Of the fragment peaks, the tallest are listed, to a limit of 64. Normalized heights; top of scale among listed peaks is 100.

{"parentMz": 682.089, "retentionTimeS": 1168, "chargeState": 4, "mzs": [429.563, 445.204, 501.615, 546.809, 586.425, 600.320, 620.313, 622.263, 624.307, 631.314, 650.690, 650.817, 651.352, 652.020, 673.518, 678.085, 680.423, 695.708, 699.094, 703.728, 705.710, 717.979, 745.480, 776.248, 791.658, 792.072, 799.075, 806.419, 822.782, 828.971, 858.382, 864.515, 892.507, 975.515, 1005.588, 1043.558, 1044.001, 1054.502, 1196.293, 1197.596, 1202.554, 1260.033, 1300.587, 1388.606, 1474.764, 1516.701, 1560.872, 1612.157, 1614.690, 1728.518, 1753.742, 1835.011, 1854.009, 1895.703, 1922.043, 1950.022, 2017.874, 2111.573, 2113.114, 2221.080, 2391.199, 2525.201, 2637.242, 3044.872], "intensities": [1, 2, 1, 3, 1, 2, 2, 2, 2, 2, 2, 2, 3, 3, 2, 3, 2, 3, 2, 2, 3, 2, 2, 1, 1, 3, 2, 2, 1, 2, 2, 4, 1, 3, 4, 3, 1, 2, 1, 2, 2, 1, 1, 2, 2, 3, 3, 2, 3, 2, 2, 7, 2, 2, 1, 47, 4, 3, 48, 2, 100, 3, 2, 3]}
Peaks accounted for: 892.507 [b8+] | 1005.588 [b9+] | 546.809 [b10++] | 1950.022 [b17+] | 975.515 [b17++] | 650.690 [b17+++] | 2113.114 [b18+] | 2391.199 [b20+] | 1922.043 [a17+] | 631.314 [int(PDRVY)]
Suggested sequence: GLLSDRLHISPDRVYINYYDMNA
Est. probability: 90%
Other possibilities: none
Modifications: none | Formula: C121H185N33O37S | Theoretical neutral mass: 2724.3330 Da | Cleavages seen: 6 of 22 | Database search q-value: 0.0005 | Protein: Macrophage migration inhibitory factor (Mif, P34884) | Location: 82-104 | Taxon: Mus musculus

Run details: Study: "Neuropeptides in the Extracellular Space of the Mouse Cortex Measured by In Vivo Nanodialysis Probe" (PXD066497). The analysed material came from Mus musculus. Neuropeptides in the extracellular space of mouse primary somatosensory cortex were sampled in vivo with a membrane-free silicon nanodialysis probe and analysed by LC-MS (DDA-PASEF discovery, PRM-PASEF targeted). Somatosensory cortex tissue extracts were analysed by DDA to build a spectral library and to compare peptides with local mRNA expression. These peptides were analyzed without prior protease digestion. Run on timsTOF Pro.